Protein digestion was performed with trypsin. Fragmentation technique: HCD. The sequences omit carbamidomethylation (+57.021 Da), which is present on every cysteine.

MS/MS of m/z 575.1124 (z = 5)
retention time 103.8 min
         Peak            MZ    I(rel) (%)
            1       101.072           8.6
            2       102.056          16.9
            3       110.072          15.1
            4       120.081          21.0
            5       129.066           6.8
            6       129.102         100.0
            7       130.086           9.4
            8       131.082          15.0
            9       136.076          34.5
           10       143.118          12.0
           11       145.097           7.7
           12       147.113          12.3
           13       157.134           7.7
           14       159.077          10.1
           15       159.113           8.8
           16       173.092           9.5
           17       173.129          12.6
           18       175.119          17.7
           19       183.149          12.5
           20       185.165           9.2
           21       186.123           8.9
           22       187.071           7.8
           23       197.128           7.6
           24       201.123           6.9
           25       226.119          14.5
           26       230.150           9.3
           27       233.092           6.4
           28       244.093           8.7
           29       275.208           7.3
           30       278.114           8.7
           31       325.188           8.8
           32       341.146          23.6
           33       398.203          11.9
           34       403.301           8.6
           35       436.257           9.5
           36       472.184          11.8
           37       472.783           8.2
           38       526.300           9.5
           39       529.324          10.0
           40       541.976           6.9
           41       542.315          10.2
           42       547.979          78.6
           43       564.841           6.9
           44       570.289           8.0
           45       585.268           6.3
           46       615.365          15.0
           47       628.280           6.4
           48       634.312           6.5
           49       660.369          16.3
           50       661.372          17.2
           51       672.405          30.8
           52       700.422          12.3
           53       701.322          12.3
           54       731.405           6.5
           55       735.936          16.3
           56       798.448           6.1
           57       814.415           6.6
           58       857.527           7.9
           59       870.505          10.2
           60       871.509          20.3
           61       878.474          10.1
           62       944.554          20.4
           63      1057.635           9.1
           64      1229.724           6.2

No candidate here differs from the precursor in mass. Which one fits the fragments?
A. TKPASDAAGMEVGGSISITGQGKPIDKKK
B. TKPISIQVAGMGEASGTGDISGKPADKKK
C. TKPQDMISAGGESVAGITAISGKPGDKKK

C, that is, TKPQDMISAGGESVAGITAISGKPGDKKK.

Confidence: 99%
Assignments:
Q immonium	101.07
E immonium	102.06
y1-H2O	129.10
y1-NH3	130.09
y1	147.11
b2	230.15
internal GGE	244.09
y2	275.21
internal PQD	341.15
internal KPGD	398.20
y3	403.30
internal PQDM	472.18
y9²⁺	472.78
internal PGDKK	526.30
y10²⁺	529.32
y11²⁺	564.84
b5	570.29
internal PQDMI	585.27
y12²⁺	615.37
y6	672.41
y14²⁺	700.42
b6	701.32
y15²⁺	735.94
b7	814.42
y8	857.53
y9	944.55
y10	1057.64
y12	1229.72